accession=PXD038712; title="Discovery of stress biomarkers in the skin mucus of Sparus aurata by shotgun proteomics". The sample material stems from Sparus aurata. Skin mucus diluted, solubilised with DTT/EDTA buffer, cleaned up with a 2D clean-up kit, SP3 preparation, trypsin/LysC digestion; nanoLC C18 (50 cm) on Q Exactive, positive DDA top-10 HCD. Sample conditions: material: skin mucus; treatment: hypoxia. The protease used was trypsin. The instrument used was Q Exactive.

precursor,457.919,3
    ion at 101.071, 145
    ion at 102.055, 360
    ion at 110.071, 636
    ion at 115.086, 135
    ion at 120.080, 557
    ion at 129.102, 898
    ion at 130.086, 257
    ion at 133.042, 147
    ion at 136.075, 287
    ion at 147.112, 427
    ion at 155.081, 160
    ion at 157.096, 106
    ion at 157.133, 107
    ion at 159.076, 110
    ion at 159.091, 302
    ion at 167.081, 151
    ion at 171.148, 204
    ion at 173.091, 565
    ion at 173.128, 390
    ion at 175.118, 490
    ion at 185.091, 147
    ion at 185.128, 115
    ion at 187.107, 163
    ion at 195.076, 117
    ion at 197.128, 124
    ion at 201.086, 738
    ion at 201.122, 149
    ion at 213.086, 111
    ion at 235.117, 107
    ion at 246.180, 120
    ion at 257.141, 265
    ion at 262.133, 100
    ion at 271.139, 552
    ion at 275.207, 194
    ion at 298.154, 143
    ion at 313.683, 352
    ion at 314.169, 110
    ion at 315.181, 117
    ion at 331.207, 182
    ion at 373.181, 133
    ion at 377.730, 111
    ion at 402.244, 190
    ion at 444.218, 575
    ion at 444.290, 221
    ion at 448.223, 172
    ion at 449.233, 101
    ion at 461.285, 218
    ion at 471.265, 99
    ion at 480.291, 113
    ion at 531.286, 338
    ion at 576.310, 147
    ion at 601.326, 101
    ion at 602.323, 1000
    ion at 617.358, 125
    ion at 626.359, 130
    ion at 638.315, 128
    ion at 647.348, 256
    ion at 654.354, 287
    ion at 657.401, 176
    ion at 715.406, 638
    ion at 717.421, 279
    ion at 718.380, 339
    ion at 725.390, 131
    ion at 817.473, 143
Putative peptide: TDRAPLAADWKK (high, 99%)
Mods: none
Elemental formula: C61H98N18O18
Backbone bonds with an ion: 9 of 11
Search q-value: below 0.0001
From protein: Phosphatidylinositol transfer protein alpha isoform (PITPNA, A0A671Y4W1)
Precursor neutral mass: 1370.735 Da
Peak identities: [(129.102, "y1-H2O"), (444.218, "b4"), (271.139, "b5++"), (147.112, "y1"), (718.380, "y6"), (159.091, "immonium W"), (654.354, "b6"), (130.086, "y1-NH3"), (647.348, "y5"), (461.285, "y3"), (275.207, "y2"), (576.310, "y4"), (373.181, "b3"), (725.390, "b7"), (626.359, "a6"), (262.133, "b5-H2O++")]